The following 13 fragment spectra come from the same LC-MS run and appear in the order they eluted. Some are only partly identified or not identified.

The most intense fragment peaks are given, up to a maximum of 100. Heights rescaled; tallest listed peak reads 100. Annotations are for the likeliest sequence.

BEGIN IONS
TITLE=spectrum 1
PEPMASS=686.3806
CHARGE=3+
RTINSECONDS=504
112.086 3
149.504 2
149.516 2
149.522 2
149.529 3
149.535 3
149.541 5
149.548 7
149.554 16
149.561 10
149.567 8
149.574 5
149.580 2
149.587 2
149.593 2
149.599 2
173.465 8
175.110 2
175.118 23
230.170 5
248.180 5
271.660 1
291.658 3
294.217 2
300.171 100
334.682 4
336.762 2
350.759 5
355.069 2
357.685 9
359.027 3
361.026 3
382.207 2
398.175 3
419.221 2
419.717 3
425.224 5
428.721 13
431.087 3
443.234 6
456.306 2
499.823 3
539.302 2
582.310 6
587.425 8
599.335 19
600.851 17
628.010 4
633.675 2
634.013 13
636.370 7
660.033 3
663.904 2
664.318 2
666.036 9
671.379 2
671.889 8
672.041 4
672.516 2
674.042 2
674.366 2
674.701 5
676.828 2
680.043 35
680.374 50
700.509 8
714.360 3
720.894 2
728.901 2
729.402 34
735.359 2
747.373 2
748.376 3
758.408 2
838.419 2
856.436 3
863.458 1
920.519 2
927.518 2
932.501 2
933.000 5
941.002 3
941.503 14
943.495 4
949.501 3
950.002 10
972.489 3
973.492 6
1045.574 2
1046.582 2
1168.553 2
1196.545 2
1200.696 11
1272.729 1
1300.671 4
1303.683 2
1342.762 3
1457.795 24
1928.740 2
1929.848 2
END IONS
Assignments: y1 +R at 175.118 | y4++ +PNR at 271.660 | y5 +G at 599.335 | y5++ at 300.171 | y6 +N(deam) at 714.360 | y6++ at 357.685 | y8 +AA at 856.436 | y8++ at 428.721 | y14++ at 735.359 | b1 +(tmt)-K(tmt) at 587.425 | b1++ at 294.217 | b2 +L at 700.509 | b2++ at 350.759 | b4++ +PN at 456.306 | b5++ +S at 499.823 | b7 +SD at 1200.696 | b7++ at 600.851 | b8++ +A at 636.370 | b9 +A at 1342.762 | b9++ at 671.889 | b10 +N(deam) at 1457.795 | b10++ at 729.402 | b13++ +GPN at 863.458 | b14++ +R at 941.503 | y5-NH3 at 582.310 | y5-NH3++ at 291.658 | b10-NH3++ at 720.894 | b14-H2O++ at 932.501 | b14-NH3++ at 933.000 | a2 at 672.516 | p-H2O+++ at 680.043 | p-NH3+++ at 680.374 | internal-GPNR at 425.224 | imm(R-NH3) at 112.086 | whole tag at 230.170
Putative peptide: (tmt)-K(tmt)LPNSSDAAN(deam)GPNRR selected as M+1 (0.90)
Molecular formula: C80[13C]8H148N26[15N]2O28
Taxon: Chaetomium thermophilum
Observed mass: 2056.120 Da (M+1 peak)

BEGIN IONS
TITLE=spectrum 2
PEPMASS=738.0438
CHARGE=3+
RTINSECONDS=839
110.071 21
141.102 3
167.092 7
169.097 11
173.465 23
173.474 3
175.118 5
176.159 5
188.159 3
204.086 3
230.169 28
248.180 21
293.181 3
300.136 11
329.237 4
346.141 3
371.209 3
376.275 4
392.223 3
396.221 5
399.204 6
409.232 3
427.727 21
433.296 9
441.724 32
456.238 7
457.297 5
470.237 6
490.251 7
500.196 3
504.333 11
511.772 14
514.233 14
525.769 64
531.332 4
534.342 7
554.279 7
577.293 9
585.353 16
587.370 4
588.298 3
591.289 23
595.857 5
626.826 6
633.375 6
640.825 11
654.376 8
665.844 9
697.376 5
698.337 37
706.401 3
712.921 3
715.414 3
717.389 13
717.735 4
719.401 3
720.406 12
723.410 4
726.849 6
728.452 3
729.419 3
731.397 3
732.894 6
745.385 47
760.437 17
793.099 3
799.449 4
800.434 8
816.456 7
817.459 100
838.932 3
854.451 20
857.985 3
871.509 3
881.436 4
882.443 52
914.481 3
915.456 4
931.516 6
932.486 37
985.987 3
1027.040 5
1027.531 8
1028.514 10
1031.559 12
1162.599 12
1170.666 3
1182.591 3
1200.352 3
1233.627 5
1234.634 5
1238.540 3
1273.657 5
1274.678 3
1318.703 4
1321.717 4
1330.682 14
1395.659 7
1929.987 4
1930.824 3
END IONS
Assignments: y1 +K(tmt) at 376.275 | y3 +E(cam)A at 633.375 | y4 +S at 720.406 | y5 +P at 817.459 | y5++ at 409.232 | y6 +D at 932.486 | y7 +V at 1031.559 | y8 +M at 1162.599 | y9 +A at 1233.627 | y10 +P at 1330.682 | y10++ at 665.844 | b1 +(tmt)-V at 329.237 | b3 +GA at 457.297 | b4 +Q at 585.353 | b5 +C(cam) at 745.385 | b6 +H at 882.443 | b6++ at 441.724 | b7++ +P at 490.251 | b8++ +A at 525.769 | b9++ +M at 591.289 | b10++ +V at 640.825 | b11 +D at 1395.659 | b11++ at 698.337 | y5-H2O at 799.449 | y5-NH3 at 800.434 | y6-H2O at 914.481 | y6-NH3 at 915.456 | a5 at 717.389 | a6 at 854.451 | internal-PA-CO at 141.102 | internal-PA at 169.097 | internal-PAM at 300.136 | internal-MVD at 346.141 | internal-PAMV at 399.204 | internal-PAMVD at 514.233 | imm(H) at 110.071 | whole tag at 230.169 | y9 13C at 1234.634
Putative peptide: (tmt)-VGAQC(cam)HPAMVDPSE(cam)AK(tmt) (0.35)
Observed mass: 2211.110 Da

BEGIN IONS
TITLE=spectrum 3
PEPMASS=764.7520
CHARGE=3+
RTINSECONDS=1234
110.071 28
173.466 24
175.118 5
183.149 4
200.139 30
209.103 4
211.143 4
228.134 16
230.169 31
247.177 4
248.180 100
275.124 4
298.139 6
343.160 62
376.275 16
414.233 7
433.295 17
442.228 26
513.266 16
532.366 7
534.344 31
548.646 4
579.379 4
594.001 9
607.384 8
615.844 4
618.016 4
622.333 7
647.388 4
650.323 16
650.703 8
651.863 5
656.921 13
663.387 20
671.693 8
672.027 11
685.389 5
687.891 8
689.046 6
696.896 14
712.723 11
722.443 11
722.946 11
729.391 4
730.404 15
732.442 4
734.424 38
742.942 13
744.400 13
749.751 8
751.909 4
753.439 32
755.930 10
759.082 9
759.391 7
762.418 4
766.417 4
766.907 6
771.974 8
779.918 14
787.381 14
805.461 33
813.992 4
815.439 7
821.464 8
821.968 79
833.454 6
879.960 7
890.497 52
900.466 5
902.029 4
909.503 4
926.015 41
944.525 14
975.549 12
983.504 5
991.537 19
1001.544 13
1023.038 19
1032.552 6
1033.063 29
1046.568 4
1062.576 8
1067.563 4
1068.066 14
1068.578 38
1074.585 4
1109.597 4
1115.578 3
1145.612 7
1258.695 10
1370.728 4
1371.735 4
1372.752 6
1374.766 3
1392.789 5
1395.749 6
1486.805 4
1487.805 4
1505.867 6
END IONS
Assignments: y1 +K(tmt) at 376.275 | y2 +G at 433.295 | y3 +T at 534.344 | y4 +E at 663.387 | y5 +A at 734.424 | y6 +A at 805.461 | y7 +W at 991.537 | y8 +A at 1062.576 | b9++ at 615.844 | b11 +AW at 1487.805 | b11++ at 744.400 | b12++ +A at 779.918 | b13++ +A at 815.439 | b14++ +E at 879.960 | y9-H2O at 1145.612 | y10-H2O at 1258.695 | y11-H2O at 1395.749 | p-NH3+++ at 759.082 | imm(H) at 110.071 | whole tag at 230.169
Putative peptide: (tmt)-VADVAH(cam)HITAWAAETGK(tmt) (0.35); (tmt)-VADVAHH(cam)ITAWAAETGK(tmt) (0.30); (tmt)-VAD(cam)VAHHITAWAAETGK(tmt) (0.10)
Localization is not certain.
Observed mass: 2291.234 Da

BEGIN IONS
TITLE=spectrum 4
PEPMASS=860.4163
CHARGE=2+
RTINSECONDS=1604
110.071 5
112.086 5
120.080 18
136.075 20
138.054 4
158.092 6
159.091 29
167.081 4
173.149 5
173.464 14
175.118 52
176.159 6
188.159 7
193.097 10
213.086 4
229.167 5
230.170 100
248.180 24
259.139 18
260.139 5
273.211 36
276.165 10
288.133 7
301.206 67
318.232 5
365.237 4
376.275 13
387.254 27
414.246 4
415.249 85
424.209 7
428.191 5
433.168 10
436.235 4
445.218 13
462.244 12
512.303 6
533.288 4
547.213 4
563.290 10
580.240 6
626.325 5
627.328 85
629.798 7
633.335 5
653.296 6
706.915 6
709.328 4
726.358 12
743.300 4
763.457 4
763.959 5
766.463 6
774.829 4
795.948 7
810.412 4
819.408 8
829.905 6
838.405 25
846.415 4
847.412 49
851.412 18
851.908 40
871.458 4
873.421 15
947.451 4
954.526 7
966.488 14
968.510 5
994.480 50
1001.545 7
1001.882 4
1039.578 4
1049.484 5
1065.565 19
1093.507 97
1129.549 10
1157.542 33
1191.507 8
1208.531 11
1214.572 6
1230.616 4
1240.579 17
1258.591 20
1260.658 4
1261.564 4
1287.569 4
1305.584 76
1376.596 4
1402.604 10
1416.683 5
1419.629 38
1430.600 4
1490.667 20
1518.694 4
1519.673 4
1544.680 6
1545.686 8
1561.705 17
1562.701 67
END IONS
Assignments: no assignments
Putative peptide: not identified
Observed mass: 1718.818 Da

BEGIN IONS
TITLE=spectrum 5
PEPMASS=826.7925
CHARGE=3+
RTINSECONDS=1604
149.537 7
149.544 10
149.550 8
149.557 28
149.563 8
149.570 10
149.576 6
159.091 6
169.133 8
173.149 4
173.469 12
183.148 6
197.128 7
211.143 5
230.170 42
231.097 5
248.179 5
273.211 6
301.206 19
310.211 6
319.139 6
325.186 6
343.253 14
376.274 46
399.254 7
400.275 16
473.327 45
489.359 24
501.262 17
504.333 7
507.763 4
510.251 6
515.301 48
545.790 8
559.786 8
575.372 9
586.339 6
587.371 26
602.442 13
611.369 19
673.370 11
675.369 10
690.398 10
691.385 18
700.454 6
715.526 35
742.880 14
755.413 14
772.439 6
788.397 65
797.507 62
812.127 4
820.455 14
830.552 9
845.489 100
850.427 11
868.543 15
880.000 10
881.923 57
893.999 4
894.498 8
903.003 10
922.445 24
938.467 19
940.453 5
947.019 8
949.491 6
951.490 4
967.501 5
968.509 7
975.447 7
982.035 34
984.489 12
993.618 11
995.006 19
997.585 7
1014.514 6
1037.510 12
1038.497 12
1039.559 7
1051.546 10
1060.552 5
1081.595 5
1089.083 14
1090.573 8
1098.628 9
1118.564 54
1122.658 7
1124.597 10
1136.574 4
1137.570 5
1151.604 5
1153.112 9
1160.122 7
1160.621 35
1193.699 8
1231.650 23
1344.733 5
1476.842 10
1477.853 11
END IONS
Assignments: y1 +K(tmt) at 376.274 | y2 +L at 489.359 | y3 +I at 602.442 | y4 +L at 715.526 | y5 +D at 830.552 | y6 +Y at 993.618 | y7 +E at 1122.658 | y8 +A at 1193.699 | y10++ +SV at 690.398 | y11 +P at 1476.842 | y13++ +GR at 845.489 | y14++ +N(deam) at 903.003 | y16++ +AS at 982.035 | y18++ +VD at 1089.083 | b1 +(tmt)-A at 301.206 | b2 +V at 400.275 | b3 +D at 515.301 | b4 +A at 586.339 | b5 +S at 673.370 | b6 +N(deam) at 788.397 | b8++ +GR at 501.262 | b13++ at 742.880 | b15++ +YD at 881.923 | b16++ +L at 938.467 | b17++ +I at 995.006 | b18++ +L at 1051.546 | y14-H2O++ at 893.999 | b8-NH3 at 984.489 | a1 at 273.211 | p-H2O+++ at 820.455 | whole tag at 230.170 | y14-H2O++ 13C at 894.498 | y11 13C at 1477.853
Putative peptide: (tmt)-AVDASN(deam)GRPSVAEYDLILK(tmt) selected as M+1 (0.90)
Molecular formula: C104[13C]8H183N25[15N]2O35
Taxon: Chaetomium thermophilum
Observed mass: 2477.356 Da (M+1 peak)

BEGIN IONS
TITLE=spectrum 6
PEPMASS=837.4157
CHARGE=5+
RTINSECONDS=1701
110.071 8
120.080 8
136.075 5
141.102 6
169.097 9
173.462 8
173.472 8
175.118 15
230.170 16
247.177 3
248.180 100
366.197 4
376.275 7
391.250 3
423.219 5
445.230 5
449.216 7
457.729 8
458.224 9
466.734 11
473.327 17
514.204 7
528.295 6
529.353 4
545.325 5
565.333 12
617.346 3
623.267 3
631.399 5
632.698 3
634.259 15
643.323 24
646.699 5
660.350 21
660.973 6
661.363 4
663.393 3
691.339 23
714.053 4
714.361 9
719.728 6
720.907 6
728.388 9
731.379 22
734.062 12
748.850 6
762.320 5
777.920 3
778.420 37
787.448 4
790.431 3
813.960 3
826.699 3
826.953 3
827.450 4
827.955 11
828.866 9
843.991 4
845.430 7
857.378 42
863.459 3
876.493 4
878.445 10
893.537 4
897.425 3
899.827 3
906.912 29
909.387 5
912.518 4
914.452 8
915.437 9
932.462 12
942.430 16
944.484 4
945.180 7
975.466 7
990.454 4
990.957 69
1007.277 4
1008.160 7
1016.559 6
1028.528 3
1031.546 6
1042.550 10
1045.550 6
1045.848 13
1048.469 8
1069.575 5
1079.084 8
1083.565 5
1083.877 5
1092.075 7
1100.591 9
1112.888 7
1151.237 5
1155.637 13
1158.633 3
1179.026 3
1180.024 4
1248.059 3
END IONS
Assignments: y1 +K(tmt) at 376.275 | y2 +P at 473.327 | y4 +GT at 631.399 | y7 +GST at 876.493 | b6++ at 565.333 | b8++ +PV at 663.393 | b9++ +D at 720.907 | b10++ +D at 778.420 | b11++ +V at 827.955 | imm(Y) at 136.075 | whole tag at 230.170
Putative peptide: (tmt)-K(tmt)LGEENPVDDVPPSPEDLC(cam)C(cam)IMYTSGSTGTPK(tmt) selected as M+2 (0.75)
Observed mass: 4182.042 Da (M+2 peak)

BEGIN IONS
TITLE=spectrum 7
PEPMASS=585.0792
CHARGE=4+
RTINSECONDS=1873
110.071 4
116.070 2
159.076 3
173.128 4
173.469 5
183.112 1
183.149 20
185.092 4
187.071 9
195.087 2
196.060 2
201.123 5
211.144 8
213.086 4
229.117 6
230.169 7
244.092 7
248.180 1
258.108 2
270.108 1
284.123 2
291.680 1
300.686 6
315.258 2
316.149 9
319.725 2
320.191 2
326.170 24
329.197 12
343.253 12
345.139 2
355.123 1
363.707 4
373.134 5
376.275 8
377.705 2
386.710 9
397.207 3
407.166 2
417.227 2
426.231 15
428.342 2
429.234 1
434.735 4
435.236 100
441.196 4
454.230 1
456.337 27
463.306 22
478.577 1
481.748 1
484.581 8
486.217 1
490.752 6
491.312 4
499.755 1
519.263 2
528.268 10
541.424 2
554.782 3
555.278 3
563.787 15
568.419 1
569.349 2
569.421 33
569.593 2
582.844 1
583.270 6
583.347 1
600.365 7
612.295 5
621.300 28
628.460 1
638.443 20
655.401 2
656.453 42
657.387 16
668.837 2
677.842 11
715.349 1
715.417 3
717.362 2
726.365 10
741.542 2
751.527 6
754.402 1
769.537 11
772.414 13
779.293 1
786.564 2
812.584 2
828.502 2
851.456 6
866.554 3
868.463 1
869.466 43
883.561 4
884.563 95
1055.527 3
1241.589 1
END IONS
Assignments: y1 +K(tmt) at 376.275 | y2 +S at 463.306 | y3 +H at 600.365 | y3++ at 300.686 | y4 +G at 657.387 | y4++ at 329.197 | y5 +N(deam) at 772.414 | y5++ at 386.710 | y6 +P at 869.466 | y6++ at 435.236 | y7++ +E at 499.755 | y8 +G at 1055.527 | y8++ at 528.268 | y9++ +A at 563.787 | y10 +D at 1241.589 | y10++ at 621.300 | y11++ +L at 677.842 | y12++ +P at 726.365 | y12+++ at 484.581 | b1 +(tmt)-L at 343.253 | b2 +I at 456.337 | b3 +I at 569.421 | b4 +S at 656.453 | b5 +L at 769.537 | b6 +D at 884.563 | y3-H2O++ at 291.680 | y4-H2O++ at 320.191 | y5-H2O at 754.402 | y5-H2O++ at 377.705 | y6-H2O at 851.456 | y6-H2O++ at 426.231 | y7-H2O++ at 490.752 | y8-H2O++ at 519.263 | y9-H2O++ at 554.782 | y9-NH3++ at 555.278 | y10-H2O++ at 612.295 | y11-H2O++ at 668.837 | y12-H2O++ at 717.362 | b4-H2O at 638.443 | b5-H2O at 751.527 | b6-H2O at 866.554 | a1 at 315.258 | a2 at 428.342 | a3 at 541.424 | a4 at 628.460 | a5 at 741.542 | internal-DA-CO at 159.076 | internal-IS-CO at 173.128 | internal-IS-H2O at 183.112 | internal-PL-CO at 183.149 | internal-DP-CO at 185.092 | internal-DA at 187.071 | internal-GH at 195.087 | internal-IS at 201.123 | internal-PL at 211.144 | internal-DP at 213.086 | internal-LD at 229.117 | internal-DAG at 244.092 | internal-AGE at 258.108 | internal-PN(deam)G at 270.108 | internal-GEP at 284.123 | internal-SLD at 316.149 | internal-LDP at 326.170 | internal-DAGE at 373.134 | internal-PLDA at 397.207 | internal-PN(deam)GH at 407.166 | internal-ISLD at 429.234 | internal-DPLD at 441.196 | internal-PLDAG at 454.230 | internal-PLDAGE at 583.270 | imm(H) at 110.071 | whole tag at 230.169
Putative peptide: (tmt)-LIISLDPLDAGEPN(deam)GHSK(tmt) selected as M+2 (0.90)
Molecular formula: C98[13C]8H173N23[15N]2O33
Taxon: Chaetomium thermophilum
Observed mass: 2336.288 Da (M+2 peak)

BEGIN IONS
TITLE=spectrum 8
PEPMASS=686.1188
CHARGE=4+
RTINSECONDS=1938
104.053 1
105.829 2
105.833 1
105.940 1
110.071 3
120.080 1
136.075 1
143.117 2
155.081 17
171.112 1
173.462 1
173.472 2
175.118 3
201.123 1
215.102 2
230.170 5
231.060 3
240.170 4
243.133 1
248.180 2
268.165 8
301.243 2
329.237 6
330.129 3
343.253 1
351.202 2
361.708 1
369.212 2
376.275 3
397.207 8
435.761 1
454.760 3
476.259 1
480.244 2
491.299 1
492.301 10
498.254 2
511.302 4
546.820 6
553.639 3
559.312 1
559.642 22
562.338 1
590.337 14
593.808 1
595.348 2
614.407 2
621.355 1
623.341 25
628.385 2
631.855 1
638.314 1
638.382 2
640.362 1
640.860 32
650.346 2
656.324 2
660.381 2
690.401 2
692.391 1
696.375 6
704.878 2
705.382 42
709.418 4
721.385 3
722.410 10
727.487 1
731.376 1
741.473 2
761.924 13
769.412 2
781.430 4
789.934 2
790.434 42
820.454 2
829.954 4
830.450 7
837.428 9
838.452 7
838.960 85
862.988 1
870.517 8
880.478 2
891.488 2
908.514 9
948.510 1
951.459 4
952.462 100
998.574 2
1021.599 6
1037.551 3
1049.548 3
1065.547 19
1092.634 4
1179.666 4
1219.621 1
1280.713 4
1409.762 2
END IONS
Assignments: y1 +R at 175.118 | b1 +(tmt)-V at 329.237 | b2 +Y at 492.301 | b3 +M at 623.341 | b4 +V at 722.410 | b5 +D at 837.428 | b6 +D at 952.462 | b7 +I at 1065.547 | b9 +PG at 1219.621 | a1 at 301.243 | a3 at 595.348 | a7 at 1037.551 | internal-IPG at 268.165 | internal-VDD at 330.129 | internal-PGIE at 397.207 | internal-PGIET at 498.254 | imm(M) at 104.053 | imm(Y) at 136.075 | whole tag at 230.170
Putative peptide: (tmt)-VYMVDDIPGIETSALAQAYARAR selected as M+2 (0.80)
Observed mass: 2740.446 Da (M+2 peak)

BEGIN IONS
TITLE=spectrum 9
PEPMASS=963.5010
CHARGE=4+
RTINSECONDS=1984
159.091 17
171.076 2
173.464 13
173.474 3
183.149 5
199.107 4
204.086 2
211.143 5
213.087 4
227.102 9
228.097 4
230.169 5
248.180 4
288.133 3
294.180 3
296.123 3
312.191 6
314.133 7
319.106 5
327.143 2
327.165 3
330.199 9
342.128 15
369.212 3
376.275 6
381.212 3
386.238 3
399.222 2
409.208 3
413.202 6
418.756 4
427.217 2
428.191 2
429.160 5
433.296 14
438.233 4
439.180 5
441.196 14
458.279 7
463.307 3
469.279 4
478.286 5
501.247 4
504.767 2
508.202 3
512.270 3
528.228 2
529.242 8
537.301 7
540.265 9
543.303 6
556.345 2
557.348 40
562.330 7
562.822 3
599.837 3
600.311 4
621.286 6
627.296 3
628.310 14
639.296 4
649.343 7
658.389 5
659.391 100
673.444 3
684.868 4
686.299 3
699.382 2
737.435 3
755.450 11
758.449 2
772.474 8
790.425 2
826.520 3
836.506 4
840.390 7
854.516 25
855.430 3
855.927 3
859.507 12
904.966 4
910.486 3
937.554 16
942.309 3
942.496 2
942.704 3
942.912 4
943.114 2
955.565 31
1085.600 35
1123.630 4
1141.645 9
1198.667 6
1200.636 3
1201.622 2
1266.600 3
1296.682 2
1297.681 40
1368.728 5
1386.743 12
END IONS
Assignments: y1 +K(tmt) at 376.275 | y2 +G at 433.296 | y4 +PE at 659.391 | y4++ at 330.199 | y5 +L at 772.474 | y6 +S at 859.507 | y8 +PE at 1085.600 | y8++ at 543.303 | y9 +D at 1200.636 | y10 +P at 1297.681 | y10++ at 649.343 | b2 +(tmt)-DI at 458.279 | b3 +V at 557.348 | b5 +PT at 755.450 | b6 +V at 854.516 | b7 +T at 955.565 | b8 +W at 1141.645 | b9 +G at 1198.667 | b11 +TS at 1386.743 | b5-H2O at 737.435 | b6-H2O at 836.506 | b7-H2O at 937.554 | b8-H2O at 1123.630 | b11-H2O at 1368.728 | a6 at 826.520 | internal-PI-CO at 183.149 | internal-PT at 199.107 | internal-PI at 211.143 | internal-PD at 213.087 | internal-PE at 227.102 | internal-TW at 288.133 | internal-PIT-H2O at 294.180 | internal-SPE-H2O at 296.123 | internal-PIT at 312.191 | internal-SPE at 314.133 | internal-TGC(cam) at 319.106 | internal-PED at 342.128 | internal-PITG at 369.212 | internal-PTVT at 399.222 | internal-VPDP at 409.208 | internal-PESL at 427.217 | internal-SPED at 429.160 | internal-PDPE at 439.180 | internal-PEDV at 441.196 | internal-PITGC(cam) at 529.242 | internal-PEDVV at 540.265 | internal-PITGC(cam)V at 628.310 | internal-PDPESL at 639.296 | imm(W) at 159.091 | whole tag at 230.169
Putative peptide: (tmt)-DIVPTVTWGTSPEDVVPITGC(cam)VPDPESLPEGK(tmt) selected as M+1 (0.99)
Molecular formula: C166[13C]8H275N37[15N]2O56S
Taxon: Chaetomium thermophilum
Observed mass: 3849.975 Da (M+1 peak)

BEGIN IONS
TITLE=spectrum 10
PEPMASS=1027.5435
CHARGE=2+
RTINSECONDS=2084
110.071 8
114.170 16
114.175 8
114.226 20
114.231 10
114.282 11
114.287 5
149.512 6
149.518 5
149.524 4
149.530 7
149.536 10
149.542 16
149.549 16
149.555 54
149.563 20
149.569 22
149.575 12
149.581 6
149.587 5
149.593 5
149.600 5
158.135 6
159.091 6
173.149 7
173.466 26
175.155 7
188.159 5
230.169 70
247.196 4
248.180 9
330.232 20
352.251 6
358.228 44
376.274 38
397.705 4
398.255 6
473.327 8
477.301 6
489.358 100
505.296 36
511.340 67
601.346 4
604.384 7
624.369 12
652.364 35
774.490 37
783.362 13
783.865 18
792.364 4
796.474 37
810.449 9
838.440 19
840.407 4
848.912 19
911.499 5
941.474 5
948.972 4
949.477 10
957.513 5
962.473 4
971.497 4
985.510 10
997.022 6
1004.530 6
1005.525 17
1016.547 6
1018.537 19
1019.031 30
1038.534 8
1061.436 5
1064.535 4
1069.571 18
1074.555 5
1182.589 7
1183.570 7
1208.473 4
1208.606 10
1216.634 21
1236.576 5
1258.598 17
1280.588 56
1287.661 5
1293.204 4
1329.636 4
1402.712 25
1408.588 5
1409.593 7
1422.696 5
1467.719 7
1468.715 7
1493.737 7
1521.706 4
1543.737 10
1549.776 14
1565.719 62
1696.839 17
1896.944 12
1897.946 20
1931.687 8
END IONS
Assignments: y1 +K(tmt) at 376.274 | y2 +L at 489.358 | y3 +D at 604.384 | y5 +AV at 774.490 | y6 +D(na) at 911.499 | y8 +GT at 1069.571 | y9 +F at 1216.634 | y10 +W at 1402.712 | y11 +F at 1549.776 | y12 +F at 1696.839 | b1 +(tmt)-Q at 358.228 | b2 +F at 505.296 | b3 +F at 652.364 | b4 +W at 838.440 | b5 +F at 985.510 | b8 +GTD(na) at 1280.588 | b11 +AVD at 1565.719 | a1 at 330.232 | a2 at 477.301 | a3 at 624.369 | a4 at 810.449 | a5 at 957.513 | p-H2O++ at 1018.537 | p-NH3++ at 1019.031 | imm(W) at 159.091 | whole tag at 230.169
Putative peptide: (tmt)-QFFWFGTDAVDLK(tmt) plus a sodium ion in place of a proton (+21.982 Da), site not determined (0.90)
Taxon: Chaetomium thermophilum
Observed mass: 2053.072 Da

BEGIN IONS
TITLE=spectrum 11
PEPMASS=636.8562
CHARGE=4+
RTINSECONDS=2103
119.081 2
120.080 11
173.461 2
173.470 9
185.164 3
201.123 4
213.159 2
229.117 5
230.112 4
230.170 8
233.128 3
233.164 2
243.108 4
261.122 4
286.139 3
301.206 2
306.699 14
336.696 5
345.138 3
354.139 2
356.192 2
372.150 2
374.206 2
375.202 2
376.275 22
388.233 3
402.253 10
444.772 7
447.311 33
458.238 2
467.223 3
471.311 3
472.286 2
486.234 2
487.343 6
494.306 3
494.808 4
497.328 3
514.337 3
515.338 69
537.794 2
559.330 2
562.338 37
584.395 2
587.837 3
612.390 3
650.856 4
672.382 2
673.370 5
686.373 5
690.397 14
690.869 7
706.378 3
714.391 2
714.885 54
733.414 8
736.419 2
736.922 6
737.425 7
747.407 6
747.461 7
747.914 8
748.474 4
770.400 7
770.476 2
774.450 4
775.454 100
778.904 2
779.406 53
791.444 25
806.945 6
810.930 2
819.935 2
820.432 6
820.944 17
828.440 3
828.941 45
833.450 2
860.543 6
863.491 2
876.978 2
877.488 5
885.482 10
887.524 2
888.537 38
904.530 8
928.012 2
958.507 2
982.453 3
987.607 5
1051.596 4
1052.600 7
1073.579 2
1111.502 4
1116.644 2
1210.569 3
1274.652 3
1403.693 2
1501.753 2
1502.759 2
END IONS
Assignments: no assignments
Putative peptide: no confident match
Observed mass: 2543.396 Da

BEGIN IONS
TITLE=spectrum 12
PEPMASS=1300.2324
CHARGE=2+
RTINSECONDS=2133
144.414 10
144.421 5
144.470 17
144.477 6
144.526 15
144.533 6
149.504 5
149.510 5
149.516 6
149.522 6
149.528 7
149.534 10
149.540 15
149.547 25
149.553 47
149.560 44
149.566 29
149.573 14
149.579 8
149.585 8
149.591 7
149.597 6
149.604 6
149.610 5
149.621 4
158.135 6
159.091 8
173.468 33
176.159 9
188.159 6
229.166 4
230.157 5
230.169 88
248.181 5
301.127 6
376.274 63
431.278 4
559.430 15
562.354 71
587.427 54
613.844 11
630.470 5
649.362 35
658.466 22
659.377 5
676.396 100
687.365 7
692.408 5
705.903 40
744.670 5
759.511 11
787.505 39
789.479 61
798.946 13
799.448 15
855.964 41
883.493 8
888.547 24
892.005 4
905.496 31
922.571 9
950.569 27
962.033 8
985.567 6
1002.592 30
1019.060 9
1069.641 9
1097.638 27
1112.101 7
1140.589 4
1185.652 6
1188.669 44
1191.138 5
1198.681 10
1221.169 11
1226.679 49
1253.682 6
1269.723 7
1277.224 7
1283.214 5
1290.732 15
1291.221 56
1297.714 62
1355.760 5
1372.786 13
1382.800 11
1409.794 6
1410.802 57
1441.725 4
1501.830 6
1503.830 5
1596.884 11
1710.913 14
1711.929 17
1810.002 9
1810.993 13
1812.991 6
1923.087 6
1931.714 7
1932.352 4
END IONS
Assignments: y1 +K(tmt) at 376.274 | y2 +W at 562.354 | y3 +N at 676.396 | y4 +I at 789.479 | y5 +V at 888.547 | y6 +N at 1002.592 | y7 +W at 1188.669 | y9 +AI at 1372.786 | y10 +E at 1501.830 | b1 +(tmt)-K(tmt) at 587.427 | b2 +A at 658.466 | b3 +E at 787.505 | b4 +Y at 950.569 | b5 +F at 1097.638 | b6 +E at 1226.679 | b7 +A at 1297.714 | b7++ at 649.362 | b8 +I at 1410.802 | b8++ at 705.903 | b9 +W at 1596.884 | b9++ at 798.946 | b10 +N at 1710.913 | b10++ at 855.964 | b11 +V at 1810.002 | b11++ at 905.496 | b12 +I at 1923.087 | b12++ at 962.033 | b13++ +N at 1019.060 | b14++ +W at 1112.101 | y6-NH3 at 985.567 | y9-NH3 at 1355.760 | a1 at 559.430 | a2 at 630.470 | a3 at 759.511 | a4 at 922.571 | a5 at 1069.641 | a6 at 1198.681 | a7 at 1269.723 | a8 at 1382.800 | p-H2O++ at 1290.732 | p-NH3++ at 1291.221 | internal-WN at 301.127 | imm(W) at 159.091 | whole tag at 230.169 | b9++ 13C at 799.448 | b10 13C at 1711.929 | b11 13C at 1810.993
Putative peptide: (tmt)-K(tmt)AEYFEAIWNVINWK(tmt) selected as M+1 (0.99)
Molecular formula: C117[13C]12H191N24[15N]3O29
Taxon: Chaetomium thermophilum
Observed mass: 2598.450 Da (M+1 peak)

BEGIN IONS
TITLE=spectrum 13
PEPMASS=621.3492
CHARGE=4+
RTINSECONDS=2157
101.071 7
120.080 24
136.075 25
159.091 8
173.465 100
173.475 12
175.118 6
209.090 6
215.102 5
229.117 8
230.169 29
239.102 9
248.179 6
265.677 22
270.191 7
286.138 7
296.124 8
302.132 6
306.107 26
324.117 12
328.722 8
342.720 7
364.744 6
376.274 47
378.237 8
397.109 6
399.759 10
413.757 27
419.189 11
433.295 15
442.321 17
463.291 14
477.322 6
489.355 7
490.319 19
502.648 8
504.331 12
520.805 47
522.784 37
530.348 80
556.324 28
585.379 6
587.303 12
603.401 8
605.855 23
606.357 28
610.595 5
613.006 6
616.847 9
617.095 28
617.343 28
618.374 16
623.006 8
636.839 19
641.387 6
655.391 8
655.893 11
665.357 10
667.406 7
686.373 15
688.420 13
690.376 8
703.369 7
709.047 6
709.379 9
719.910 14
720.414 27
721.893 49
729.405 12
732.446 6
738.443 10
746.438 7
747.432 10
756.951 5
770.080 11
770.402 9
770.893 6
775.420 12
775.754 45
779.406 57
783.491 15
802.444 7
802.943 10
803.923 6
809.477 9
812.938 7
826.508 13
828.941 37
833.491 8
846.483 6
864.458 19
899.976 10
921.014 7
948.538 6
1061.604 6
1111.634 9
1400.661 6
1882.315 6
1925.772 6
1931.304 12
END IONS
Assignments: no assignments
Putative peptide: no peptide assigned
Observed mass: 2481.368 Da

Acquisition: The sample was prepared from Thermochaetoides thermophila. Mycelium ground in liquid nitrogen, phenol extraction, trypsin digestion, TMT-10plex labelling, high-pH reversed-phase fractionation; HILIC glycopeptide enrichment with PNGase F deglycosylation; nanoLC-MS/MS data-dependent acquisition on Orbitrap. Experimental condition: strain: CGMCC 3.17990; material: mycelium; medium: CCM medium; time: 3 days growth; temperature: 30, 50 and 55 °C mixed in one TMT set; fraction: 14. Digest: trypsin. Spectra from Q Exactive Plus, fragmentation method HCD.